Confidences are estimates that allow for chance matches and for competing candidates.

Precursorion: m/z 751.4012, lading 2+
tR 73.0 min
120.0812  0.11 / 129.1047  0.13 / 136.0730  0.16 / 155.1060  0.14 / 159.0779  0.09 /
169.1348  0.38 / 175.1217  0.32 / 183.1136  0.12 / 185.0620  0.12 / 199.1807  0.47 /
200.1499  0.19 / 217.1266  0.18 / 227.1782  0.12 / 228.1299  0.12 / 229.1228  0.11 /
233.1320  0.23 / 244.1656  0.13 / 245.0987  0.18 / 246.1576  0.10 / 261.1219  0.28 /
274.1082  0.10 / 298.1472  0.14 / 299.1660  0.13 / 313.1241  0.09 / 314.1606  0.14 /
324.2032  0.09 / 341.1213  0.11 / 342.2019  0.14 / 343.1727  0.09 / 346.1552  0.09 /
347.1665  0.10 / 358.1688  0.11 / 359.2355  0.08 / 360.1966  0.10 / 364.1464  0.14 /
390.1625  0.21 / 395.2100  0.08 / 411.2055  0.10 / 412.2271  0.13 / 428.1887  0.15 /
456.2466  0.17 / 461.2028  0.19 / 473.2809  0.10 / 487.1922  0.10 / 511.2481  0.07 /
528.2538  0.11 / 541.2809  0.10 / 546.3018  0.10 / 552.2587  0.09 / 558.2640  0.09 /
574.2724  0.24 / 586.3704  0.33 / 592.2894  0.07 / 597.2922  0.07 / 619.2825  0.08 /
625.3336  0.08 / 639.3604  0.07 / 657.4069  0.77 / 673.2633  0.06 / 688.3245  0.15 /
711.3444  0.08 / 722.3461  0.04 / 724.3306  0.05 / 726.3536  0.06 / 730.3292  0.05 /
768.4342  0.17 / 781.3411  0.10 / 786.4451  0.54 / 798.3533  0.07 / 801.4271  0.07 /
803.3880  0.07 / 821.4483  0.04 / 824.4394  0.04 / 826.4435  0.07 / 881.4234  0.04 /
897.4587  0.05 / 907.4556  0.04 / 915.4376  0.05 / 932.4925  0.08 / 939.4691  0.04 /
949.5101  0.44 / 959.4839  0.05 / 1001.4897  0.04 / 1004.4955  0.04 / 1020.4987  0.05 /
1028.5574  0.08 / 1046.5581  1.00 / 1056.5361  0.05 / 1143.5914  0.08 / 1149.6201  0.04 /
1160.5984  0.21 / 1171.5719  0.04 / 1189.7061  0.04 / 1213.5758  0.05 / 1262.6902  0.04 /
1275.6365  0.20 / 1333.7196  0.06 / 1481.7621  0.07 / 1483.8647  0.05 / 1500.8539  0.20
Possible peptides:
1. LLDNPYEALNIAR | almost certain
Modified residues: none
Bonds covered: 11 of 12
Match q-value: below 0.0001
Protein's organism: Corynebacterium glutamicum
Explained peaks: imm Y 136.0730, y(1) 175.1217, a(2) 199.1807, b(2) 227.1782, y(2) 246.1576, int. PY 261.1219, b(3) 342.2019, y(3) 359.2355, b(4) 456.2466, int. PYEA 461.2028, y(4) 473.2809, y(5) 586.3704, y(6) 657.4069, y(7)-H2O 768.4342, y(7) 786.4451, y(8)-NH3 932.4925, y(8) 949.5101, y(9)-H2O 1028.5574, y(9) 1046.5581, y(10)-NH3 1143.5914, y(10) 1160.5984, y(11) 1275.6365

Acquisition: The sample analysed here came from Corynebacterium glutamicum ATCC 13032. Enzymatic digestion was performed using trypsin. Data were collected on TripleTOF 6600.